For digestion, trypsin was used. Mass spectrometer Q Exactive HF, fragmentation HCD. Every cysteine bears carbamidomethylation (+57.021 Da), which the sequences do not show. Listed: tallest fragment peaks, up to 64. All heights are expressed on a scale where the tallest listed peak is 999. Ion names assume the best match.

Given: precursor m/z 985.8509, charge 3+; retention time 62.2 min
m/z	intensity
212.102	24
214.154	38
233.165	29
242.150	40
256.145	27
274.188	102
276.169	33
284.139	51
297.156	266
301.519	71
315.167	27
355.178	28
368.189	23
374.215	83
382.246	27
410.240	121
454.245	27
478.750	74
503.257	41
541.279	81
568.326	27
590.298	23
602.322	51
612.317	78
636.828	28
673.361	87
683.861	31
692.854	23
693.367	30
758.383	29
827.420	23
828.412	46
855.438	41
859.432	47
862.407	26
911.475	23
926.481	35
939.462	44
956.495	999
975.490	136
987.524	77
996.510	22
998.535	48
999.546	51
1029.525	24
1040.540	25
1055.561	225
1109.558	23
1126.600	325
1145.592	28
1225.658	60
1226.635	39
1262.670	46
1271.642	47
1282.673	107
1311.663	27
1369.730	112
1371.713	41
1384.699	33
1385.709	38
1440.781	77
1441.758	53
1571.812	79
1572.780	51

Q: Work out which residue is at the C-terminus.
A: Arginine, symbol R.

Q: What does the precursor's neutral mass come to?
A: A neutral mass of 2954.531 Da follows from (m/z − 1.00728) × 3.

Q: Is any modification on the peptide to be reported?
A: Nope.

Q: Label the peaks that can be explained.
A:
y3 374.215
y4 503.257
y5 602.322
y6 673.361
y7 859.432
y8 956.495
y8 2+ 478.750
y9 1055.561
y10 1126.600
y11 1225.658
y12 1282.673
y13 1369.730
y14 1440.781
y15 1571.812
b2 276.169
b5 590.298
b8 862.407
b9 975.490
b12 1271.642
b13 1384.699
b13 2+ 692.854
b14 2+ 758.383
y8-NH3 939.462
y10-NH3 1109.558
b13-H2O 2+ 683.861
b16-H2O 2+ 828.412
b21-NH3 2+ 1040.540
internal QI-CO 214.154
internal QI 242.150
internal PW-CO 256.145
internal PW 284.139
internal PAQ 297.156
internal ASGV 315.167
internal PWA 355.178
internal IPAQ 410.240
internal AVPW 454.245
internal PAQIM 541.279
internal PAQIMA 612.317
b13 iso1 1385.709

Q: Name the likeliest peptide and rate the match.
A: FKQGEQGSIPAQIMASGVAVPWAVEAQR (0.90)

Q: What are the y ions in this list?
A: y3, y4, y5, y6, y7, y8, y9, y10, y11, y12, y13, y14 and y15.

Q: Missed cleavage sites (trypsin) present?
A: Uncut after K2; total 1.

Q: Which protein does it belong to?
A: Pyruvate dehydrogenase E1 component (aceE, A0ABY6I4J5), residues 734 to 761.

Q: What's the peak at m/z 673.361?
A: At m/z 673.361 the ion is y6, which denotes the last 6 residues (AVEAQR), charge 1+.